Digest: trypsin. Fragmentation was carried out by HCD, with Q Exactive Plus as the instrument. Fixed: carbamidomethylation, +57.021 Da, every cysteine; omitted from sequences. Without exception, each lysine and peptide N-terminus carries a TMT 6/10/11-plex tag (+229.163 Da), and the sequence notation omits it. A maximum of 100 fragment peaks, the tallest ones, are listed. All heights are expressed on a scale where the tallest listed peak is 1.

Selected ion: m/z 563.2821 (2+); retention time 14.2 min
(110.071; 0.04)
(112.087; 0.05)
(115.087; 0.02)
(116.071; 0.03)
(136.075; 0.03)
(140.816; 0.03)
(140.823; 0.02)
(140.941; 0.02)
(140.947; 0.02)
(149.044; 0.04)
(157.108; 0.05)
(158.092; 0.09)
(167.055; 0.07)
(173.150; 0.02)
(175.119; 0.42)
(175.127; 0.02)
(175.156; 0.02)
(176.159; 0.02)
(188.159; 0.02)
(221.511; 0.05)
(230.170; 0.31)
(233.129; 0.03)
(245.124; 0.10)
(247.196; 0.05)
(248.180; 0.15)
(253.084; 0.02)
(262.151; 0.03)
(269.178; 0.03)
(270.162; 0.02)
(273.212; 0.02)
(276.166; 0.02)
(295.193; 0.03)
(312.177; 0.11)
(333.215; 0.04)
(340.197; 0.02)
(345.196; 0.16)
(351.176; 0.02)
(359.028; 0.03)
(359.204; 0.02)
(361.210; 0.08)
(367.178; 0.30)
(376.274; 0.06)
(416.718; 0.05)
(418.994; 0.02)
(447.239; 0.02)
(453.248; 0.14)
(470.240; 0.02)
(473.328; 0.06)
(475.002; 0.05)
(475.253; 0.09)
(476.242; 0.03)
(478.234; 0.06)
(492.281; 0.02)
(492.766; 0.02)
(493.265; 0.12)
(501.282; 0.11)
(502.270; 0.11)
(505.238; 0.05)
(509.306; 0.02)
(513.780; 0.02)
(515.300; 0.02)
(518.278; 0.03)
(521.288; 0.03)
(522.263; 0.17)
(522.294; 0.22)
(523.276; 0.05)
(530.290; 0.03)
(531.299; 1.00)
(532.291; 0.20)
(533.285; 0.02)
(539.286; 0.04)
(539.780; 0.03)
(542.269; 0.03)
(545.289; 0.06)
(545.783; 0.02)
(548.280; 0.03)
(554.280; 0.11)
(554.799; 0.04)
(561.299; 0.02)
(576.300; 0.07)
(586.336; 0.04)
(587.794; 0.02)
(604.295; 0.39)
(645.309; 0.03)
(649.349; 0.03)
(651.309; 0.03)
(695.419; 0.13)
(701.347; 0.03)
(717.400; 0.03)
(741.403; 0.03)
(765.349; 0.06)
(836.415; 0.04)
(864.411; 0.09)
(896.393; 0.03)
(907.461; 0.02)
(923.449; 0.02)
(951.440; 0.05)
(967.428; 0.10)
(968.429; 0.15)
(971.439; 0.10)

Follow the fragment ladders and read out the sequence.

Converting the precursor at m/z 563.2821 (2+) to neutral mass gives 1124.550 Da.

y fragments, read from the C-terminus, starting with one water and one proton (19.018):
y1 175.119: +156.101 = R
y2 262.151: +87.032 = S
y4 522.263: +260.112 = a gap that may be L/I + M(+15.99), or P + Y (this step gives no order)
y5 651.309: +129.046 = E
y6 765.349: +114.040 = N
MH+ minus the last y ion: 360.21 = M with the terminal +229.16

Take a proton (1.007) as the start and read the b series from the N-terminus:
b1 361.210: +360.203 = M with the terminal +229.16
b2 475.253: +114.043 = N
b3 604.295: +129.042 = E
b4 701.347: +97.052 = P
b5 864.411: +163.064 = Y
b6 951.440: +87.029 = S
Step from the last b ion to MH+ less water: 156.11 = R

The spectrum is assigned to MNEPYSR, calculated mass 1124.549 Da.

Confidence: 99%
Ions assigned: 112.09 (imm R-NH3) | 136.08 (imm Y) | 157.11 (y1-H2O) | 158.09 (y1-NH3) | 175.12 (y1) | 230.17 (tag ion) | 245.12 (y2-NH3) | 262.15 (y2) | 333.22 (a1) | 361.21 (b1) | 475.25 (b2) | 505.24 (y4-NH3) | 522.26 (y4) | 554.28 (prec-H2O 2+) | 576.30 (a3) | 604.30 (b3) | 651.31 (y5) | 701.35 (b4) | 765.35 (y6) | 836.42 (a5) | 864.41 (b5) | 923.45 (a6) | 951.44 (b6)